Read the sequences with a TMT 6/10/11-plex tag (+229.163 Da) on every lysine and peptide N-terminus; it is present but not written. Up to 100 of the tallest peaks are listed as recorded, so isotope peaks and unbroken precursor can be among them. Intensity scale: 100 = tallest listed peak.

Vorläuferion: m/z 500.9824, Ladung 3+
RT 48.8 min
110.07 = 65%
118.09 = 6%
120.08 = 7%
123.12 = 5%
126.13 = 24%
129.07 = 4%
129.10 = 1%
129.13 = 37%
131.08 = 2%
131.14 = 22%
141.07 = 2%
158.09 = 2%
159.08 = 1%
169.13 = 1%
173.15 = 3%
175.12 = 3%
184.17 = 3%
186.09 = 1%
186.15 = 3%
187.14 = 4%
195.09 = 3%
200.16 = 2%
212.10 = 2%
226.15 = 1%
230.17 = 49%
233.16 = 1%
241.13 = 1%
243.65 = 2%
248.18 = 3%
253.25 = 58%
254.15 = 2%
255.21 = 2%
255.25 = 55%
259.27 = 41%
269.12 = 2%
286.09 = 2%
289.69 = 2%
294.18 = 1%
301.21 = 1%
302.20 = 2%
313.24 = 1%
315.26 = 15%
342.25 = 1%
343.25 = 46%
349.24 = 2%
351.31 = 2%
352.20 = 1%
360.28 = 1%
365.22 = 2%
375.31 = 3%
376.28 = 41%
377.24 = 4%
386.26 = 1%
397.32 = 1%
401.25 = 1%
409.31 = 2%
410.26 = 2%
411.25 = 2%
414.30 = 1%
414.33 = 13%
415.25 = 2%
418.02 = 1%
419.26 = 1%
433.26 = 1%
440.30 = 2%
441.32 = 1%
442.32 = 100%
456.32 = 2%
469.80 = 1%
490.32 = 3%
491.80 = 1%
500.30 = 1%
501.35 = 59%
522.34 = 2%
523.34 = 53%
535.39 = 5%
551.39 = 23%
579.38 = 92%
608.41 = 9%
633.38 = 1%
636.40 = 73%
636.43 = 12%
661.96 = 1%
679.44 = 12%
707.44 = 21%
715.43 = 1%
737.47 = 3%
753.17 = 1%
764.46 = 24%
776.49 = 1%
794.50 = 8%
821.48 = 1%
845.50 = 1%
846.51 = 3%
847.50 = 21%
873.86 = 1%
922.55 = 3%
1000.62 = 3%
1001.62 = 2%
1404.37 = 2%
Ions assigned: [(376.28, "y1 +K"), (523.34, "y2 +F"), (636.43, "y3 +L"), (737.47, "y4 +T"), (794.50, "y5 +G"), (922.55, "y7 +GA"), (343.25, "b1 +L"), (442.32, "b2 +V"), (579.38, "b3 +H"), (636.40, "b4 +G"), (707.44, "b5 +A"), (764.46, "b6 +G"), (433.26, "b7 2+ +T"), (776.49, "y5-H2O"), (847.50, "b7-H2O"), (315.26, "a1"), (414.33, "a2"), (551.39, "a3"), (608.41, "a4"), (679.44, "a5"), (129.07, "int. GA"), (131.08, "int. GT-CO"), (141.07, "int. GT-H2O"), (159.08, "int. GT"), (186.09, "int. GAG"), (195.09, "int. HG"), (110.07, "Imm-H"), (120.08, "Imm-F"), (230.17, "tag ion"), (126.13, "tag reporter"), (129.13, "tag reporter"), (131.14, "tag reporter")]
Putative peptide: LVHGAGTLFK, probability 0.99
Cleavages seen: 9 of 9 | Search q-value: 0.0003 | Order taken from the database: none

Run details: The sample originates from Lathyrus oleraceus subsp. oleraceus. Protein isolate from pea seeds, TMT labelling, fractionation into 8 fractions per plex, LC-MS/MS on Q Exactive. Sample details: material: seed protein isolate. Digestion enzyme: trypsin. The data come from Q Exactive.